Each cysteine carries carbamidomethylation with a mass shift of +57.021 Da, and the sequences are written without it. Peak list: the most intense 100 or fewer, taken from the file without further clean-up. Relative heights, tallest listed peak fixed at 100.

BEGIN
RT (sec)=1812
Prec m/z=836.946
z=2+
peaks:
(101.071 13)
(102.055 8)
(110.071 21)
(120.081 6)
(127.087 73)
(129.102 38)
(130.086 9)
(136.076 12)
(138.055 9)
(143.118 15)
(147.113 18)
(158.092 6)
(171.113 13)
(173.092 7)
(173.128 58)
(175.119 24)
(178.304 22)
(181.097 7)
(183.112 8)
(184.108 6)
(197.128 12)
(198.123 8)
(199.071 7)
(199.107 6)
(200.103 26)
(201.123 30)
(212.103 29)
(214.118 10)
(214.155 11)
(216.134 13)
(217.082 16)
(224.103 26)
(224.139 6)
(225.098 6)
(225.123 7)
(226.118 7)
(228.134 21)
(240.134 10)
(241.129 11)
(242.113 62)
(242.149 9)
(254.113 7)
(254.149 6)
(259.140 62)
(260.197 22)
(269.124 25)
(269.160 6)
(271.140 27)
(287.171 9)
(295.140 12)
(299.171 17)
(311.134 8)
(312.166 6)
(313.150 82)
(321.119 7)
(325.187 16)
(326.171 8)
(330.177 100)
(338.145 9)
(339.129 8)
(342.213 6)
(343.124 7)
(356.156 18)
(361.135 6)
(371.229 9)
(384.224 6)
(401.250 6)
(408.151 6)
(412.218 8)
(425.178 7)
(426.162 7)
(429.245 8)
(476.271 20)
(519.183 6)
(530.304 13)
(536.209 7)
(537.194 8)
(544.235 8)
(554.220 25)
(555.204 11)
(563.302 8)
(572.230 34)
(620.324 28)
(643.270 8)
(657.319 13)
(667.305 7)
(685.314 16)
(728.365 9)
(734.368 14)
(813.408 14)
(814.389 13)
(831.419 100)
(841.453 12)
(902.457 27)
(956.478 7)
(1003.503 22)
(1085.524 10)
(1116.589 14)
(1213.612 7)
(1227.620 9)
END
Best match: SK(carb)AVQLTAPNGSSEIK
Probability: 0.90
Formula: C70H121N21O26; Protein match: Chitin-binding type-4 domain-containing protein (O3P69_002488, A0AAW0UNA1); Order not fixed by the main ion series: S1-K2, S13-E14
Peak identities: 330.177 b_3; 831.419 y_8; 313.150 b_3-17; 259.140 b_2; 242.113 b_2-17; 129.102 y_1-18; 572.230 internal PNGSSE; 620.324 y_6; 902.457 y_9; 269.124 internal PNG; 1003.503 y_10; 260.197 y_2; 476.271 y_4; 356.156 internal PNGS; 147.113 y_1; 299.171 internal AVQ; 1116.589 y_11; 813.408 y_8-18; 734.368 y_7; 101.071 immonium Q; 814.389 y_8-17; 241.129 b_2-18; 1227.620 y_12-17; 371.229 y_3-18; 130.086 y_1-17; 412.218 b_4-17; 429.245 b_4; 563.302 y_5; 102.055 immonium E; 361.135 internal GSSE; 401.250 a_4; 312.166 b_3-18; 342.213 internal K(carb)AV

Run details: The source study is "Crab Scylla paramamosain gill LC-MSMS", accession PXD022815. The sample under study is from Scylla paramamosain. Proteins were digested with trypsin. Fragmentation was carried out by HCD, with Orbitrap Fusion Lumos as the instrument.